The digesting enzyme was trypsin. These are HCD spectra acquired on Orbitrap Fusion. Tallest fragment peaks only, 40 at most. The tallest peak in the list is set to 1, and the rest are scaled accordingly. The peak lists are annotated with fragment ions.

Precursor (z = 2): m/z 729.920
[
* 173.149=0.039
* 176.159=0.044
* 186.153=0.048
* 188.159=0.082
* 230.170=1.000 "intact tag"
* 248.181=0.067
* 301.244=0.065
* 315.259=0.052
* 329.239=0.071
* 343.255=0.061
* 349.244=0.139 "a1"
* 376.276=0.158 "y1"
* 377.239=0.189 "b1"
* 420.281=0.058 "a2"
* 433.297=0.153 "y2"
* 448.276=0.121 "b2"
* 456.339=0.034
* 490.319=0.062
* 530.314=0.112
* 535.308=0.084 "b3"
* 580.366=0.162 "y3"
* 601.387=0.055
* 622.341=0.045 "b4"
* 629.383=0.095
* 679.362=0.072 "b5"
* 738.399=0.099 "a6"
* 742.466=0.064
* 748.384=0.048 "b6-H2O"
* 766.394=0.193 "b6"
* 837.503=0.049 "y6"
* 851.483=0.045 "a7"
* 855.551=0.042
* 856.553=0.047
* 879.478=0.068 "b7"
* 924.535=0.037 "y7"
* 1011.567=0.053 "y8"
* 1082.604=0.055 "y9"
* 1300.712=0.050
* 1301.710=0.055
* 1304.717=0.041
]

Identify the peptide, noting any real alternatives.
[TMT6plex]-FASSGSIFGK[TMT6plex] (near certain, 99%)

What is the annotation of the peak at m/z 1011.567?
Assignment for m/z 1011.567: y8, i.e. the last 8 residues (SSGSIFGK), charge 1+.